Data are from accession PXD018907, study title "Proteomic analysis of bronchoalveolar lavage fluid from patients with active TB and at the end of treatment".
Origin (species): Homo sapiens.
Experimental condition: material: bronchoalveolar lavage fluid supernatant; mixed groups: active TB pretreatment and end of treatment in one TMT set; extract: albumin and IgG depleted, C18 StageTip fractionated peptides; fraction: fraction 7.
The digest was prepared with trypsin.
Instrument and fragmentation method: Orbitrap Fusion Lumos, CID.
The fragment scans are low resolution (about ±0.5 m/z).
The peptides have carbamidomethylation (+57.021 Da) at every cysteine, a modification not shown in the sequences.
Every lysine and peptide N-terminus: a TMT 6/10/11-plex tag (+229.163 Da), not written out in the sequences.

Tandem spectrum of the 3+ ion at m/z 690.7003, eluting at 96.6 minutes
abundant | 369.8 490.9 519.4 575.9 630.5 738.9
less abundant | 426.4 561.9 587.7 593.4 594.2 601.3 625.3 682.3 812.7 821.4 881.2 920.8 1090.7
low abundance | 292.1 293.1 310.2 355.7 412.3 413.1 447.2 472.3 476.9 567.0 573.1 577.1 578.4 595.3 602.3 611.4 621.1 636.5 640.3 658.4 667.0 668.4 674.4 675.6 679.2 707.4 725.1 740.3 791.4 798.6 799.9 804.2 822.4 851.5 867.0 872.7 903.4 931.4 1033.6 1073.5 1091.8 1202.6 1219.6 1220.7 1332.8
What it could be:
1. LEEHLEGIVNIFHQY (almost certain)
Modifications: only the fixed ones
Chemical formula: C93[13C]4H145N22[15N]O27
Calculated mass: 2069.0785 Da
Matched intensity: 73%
Bond coverage: 13 of 14
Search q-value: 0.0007
Source protein: Protein S100-A12 (S100A12, P80511)
Location: 4-18
Taxon: Homo sapiens
Order not fixed by the main ion series: L1-E2
Fragment annotation:
| m/z | ion |
|---|---|
| 519.4 | b7^2 |
| 738.9 | b11^2 |
| 630.5 | b14^3 |
| 575.9 | b8^2 |
| 490.9 | b6^2 or y12^3 |
| 369.8 | b4^2 |
| 625.3 | b9^2 |
| 881.2 | b13^2 |
| 426.4 | b5^2 |
| 812.7 | b12^2 |
| 821.4 | y6 |
| 682.3 | b10^2 |
| 1090.7 | y9 |
| 601.3 | b3 |
| 587.7 | b13^3 |
| 1219.6 | y10 |
| 472.3 | b2 |
| 447.2 | y3 |
| 1091.8 | y9 13C |
| 292.1 | y2-18 |
| 1220.7 | y10 13C |
| 822.4 | y6 13C |
| 799.9 | y13^2 |
| 667.0 | y11^2 |
| 707.4 | y5 |
| 602.3 | b3 13C |
| 1033.6 | y8 |
| 310.2 | y2 |
| 851.5 | b5 |
| 1332.8 | y11 |